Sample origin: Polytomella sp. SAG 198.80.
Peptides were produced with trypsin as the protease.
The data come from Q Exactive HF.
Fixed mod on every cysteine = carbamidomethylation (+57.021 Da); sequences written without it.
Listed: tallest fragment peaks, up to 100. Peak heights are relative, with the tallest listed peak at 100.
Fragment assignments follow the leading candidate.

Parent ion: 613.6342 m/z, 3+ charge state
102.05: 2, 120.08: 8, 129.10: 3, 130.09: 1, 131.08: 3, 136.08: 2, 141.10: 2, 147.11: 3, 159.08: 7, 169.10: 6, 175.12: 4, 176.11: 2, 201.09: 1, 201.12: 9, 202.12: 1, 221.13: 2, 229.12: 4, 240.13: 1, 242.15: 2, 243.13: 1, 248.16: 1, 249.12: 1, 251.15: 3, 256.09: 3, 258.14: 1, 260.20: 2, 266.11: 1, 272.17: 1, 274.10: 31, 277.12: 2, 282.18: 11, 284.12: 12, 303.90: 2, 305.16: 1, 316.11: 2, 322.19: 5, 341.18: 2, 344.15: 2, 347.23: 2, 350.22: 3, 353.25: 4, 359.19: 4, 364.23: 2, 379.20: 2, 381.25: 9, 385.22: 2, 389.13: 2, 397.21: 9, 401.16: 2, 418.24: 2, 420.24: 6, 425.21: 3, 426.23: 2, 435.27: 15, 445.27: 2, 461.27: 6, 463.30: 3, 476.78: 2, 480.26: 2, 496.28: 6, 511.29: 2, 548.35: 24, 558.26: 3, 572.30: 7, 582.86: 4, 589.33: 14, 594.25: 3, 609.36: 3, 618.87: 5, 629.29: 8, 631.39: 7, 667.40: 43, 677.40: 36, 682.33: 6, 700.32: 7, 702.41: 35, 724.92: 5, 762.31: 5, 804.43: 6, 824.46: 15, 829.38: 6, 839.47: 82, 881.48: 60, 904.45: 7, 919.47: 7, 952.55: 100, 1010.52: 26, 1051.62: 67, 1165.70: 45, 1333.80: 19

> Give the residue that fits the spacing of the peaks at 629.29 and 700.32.
The match is alanine (A): gap 71.03, residue mass 71.04.

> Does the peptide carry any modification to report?
Nope.

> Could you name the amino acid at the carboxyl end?
The residue is arginine (R).

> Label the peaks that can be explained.
881.48 = y7 | 677.40 = y5 | 1010.52 = y8 | 548.35 = y4 | 824.46 = y6 | 435.27 = y3 | 120.08 = Imm-F | 629.29 = b6 | 700.32 = b7 | 322.19 = y2 | 175.12 = y1 | 401.16 = int. AEAE | 418.24 = y3-NH3 | 316.11 = int. DAE | 102.05 = Imm-E | 305.16 = y2-NH3

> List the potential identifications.
ANKDAEAEEGFEILFR
Confidence in the match: 0.99
Lower-ranked matches: none found

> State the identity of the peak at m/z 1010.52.
m/z 1010.52 corresponds to y8, i.e. the last 8 residues (EGFEILFR), charge 1+.

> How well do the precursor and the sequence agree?
Since the calculated m/z is 613.6355, the error works out to -2.1 ppm.